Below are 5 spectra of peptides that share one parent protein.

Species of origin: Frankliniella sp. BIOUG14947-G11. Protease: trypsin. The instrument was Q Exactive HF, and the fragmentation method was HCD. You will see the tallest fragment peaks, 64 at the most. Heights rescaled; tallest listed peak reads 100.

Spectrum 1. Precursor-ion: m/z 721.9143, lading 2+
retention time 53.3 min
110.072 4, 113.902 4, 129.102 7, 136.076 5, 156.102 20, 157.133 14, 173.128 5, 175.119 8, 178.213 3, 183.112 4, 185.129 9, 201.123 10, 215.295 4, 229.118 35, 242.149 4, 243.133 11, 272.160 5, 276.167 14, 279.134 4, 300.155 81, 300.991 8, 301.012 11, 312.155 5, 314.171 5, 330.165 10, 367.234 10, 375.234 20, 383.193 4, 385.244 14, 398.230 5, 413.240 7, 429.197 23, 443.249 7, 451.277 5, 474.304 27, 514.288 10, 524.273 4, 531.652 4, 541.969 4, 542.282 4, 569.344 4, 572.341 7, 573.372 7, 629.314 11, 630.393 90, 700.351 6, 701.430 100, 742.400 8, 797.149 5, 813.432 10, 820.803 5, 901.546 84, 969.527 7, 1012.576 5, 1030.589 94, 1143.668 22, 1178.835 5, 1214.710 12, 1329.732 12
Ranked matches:
- IDALEK(lac)AGVVVTR | 0.90
Peak identities:
157.133	AL-CO internal
175.119	y1
185.129	AL internal
201.123	a2
229.118	b2
243.133	LE internal
272.160	a3
276.167	y2
300.155	b3
312.155	EK(lac)-H2O internal
314.171	ALE internal
330.165	EK(lac) internal
375.234	y3
385.244	a4
413.240	b4
429.197	DALE internal
443.249	LEK(lac) internal
451.277	y8++
474.304	y4
514.288	a5
524.273	b5-H2O
542.282	b5
572.341	y10++
573.372	y5
630.393	y6
701.430	y7
742.400	b6
813.432	b7
901.546	y8
969.527	b9
1012.576	y9-H2O
1030.589	y9
1143.668	y10
1214.710	y11
1329.732	y12

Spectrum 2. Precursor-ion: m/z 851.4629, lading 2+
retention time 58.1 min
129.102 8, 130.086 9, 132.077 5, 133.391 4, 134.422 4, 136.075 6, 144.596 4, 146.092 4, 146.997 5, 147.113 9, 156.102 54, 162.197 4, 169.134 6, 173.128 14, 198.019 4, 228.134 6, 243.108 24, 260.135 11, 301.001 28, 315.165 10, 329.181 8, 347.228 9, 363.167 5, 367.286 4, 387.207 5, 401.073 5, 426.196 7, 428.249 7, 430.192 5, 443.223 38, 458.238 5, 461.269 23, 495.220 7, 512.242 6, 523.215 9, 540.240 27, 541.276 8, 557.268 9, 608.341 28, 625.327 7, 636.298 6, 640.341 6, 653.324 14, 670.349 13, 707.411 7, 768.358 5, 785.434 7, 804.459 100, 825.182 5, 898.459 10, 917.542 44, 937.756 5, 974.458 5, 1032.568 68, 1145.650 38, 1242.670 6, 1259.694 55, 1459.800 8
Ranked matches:
- GGQK(lac)NLDLPVFNTVK | 0.90
Peak identities:
129.102	y1-H2O
130.086	y1-NH3
147.113	y1
228.134	NL internal
243.108	b3
315.165	K(lac)N internal
329.181	QK(lac) internal
347.228	y3
363.167	FNT internal
426.196	b4-NH3
428.249	K(lac)NL internal
443.223	b4
458.238	PVFN internal
461.269	y4
540.240	b5-NH3
557.268	b5
608.341	y5
653.324	b6-NH3
670.349	b6
707.411	y6
785.434	y13-H2O++
804.459	y7
898.459	b8
917.542	y8
1032.568	y9
1145.650	y10
1242.670	y11-NH3
1259.694	y11
1459.800	y12

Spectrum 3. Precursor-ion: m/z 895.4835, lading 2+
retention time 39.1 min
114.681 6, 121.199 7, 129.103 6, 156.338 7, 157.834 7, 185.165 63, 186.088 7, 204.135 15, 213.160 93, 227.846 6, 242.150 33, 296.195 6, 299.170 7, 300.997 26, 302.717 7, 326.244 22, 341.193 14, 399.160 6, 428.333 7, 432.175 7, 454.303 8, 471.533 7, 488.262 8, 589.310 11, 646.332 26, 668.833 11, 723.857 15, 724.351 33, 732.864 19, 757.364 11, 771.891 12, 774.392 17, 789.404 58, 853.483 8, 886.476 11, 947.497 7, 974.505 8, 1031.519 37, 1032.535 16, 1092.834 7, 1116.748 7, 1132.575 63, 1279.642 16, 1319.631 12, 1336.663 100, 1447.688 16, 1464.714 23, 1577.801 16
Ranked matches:
- VIIQGFTGK(lac)QGTFHGK | 0.90
Peak identities:
129.103	y1-H2O
185.165	a2
186.088	QG internal
204.135	y2
213.160	b2
242.150	IQ internal
299.170	IQG internal
326.244	b3
341.193	y3
454.303	b4
488.262	y4
589.310	y5
646.332	y6
668.833	y12++
723.857	y13-H2O++
724.351	y13-NH3++
732.864	y13++
757.364	y7-NH3
774.392	y7
789.404	y14++
886.476	parent-H2O++
974.505	y8
1031.519	y9
1132.575	y10
1279.642	y11
1319.631	y12-NH3
1336.663	y12
1447.688	y13-NH3
1464.714	y13
1577.801	y14

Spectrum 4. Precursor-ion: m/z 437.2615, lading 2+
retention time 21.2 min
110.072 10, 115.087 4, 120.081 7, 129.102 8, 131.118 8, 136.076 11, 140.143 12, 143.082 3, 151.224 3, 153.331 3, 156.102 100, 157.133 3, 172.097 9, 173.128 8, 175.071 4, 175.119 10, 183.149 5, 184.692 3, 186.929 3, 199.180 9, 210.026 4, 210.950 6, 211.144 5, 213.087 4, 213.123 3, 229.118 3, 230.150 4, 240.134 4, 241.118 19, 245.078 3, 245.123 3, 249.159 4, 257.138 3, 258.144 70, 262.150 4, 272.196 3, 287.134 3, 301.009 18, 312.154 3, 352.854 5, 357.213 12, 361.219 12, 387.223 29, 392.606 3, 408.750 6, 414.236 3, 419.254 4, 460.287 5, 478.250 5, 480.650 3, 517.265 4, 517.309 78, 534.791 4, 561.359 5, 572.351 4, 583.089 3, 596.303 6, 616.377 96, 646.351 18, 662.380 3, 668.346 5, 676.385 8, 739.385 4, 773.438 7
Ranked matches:
- GK(lac)VGVVSR | 0.90
Peak identities:
175.119	y1
230.150	a2
240.134	b2-H2O
241.118	b2-NH3
245.123	y2-NH3
258.144	b2
262.150	y2
357.213	b3
361.219	y3
408.750	y7++
414.236	b4
460.287	y4
517.309	y5
616.377	y6

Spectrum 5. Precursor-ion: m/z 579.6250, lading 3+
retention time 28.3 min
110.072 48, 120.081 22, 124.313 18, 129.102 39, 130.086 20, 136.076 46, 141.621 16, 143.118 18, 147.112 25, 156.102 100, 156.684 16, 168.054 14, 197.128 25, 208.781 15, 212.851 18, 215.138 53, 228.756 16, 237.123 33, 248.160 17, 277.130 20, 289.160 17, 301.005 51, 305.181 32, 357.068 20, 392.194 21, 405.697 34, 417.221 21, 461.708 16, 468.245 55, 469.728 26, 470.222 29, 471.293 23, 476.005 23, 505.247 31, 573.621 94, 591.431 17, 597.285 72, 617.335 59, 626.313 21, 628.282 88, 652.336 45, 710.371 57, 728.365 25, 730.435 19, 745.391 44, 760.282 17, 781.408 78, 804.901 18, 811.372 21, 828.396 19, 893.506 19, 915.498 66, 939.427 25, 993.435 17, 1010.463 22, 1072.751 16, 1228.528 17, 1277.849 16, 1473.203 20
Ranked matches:
- QGTFHGK(lac)QAIEYGTK | 0.90
Peak identities:
110.072	Imm-H
120.081	Imm-F
129.102	y1-H2O
130.086	y1-NH3
136.076	Imm-Y
147.112	y1
248.160	y2
277.130	b5-H2O++
305.181	y3
405.697	b7-H2O++
468.245	y4
469.728	b8-H2O++
470.222	b8-NH3++
505.247	b9-H2O++
573.621	parent-H2O+++
597.285	y5
626.313	b11-H2O++
628.282	b6
652.336	y11++
710.371	y6
781.408	y7
804.901	y14++
811.372	b7-NH3
828.396	b7
939.427	b8-NH3
1010.463	b9-NH3

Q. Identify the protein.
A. Succinate--CoA ligase [ADP/GDP-forming] subunit alpha, mitochondrial (LOC113205291, A0A6J1SBL9, Frankliniella occidentalis).

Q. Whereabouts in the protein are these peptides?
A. VIIQGFTGKQGTFHGK (39-54), QGTFHGKQAIEYGTK (48-62), GGQKNLDLPVFNTVK (72-86), GKVGVVSR (175-182), IDALEKAGVVVTR (296-308).

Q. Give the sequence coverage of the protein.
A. 60 out of 324 residues (19%).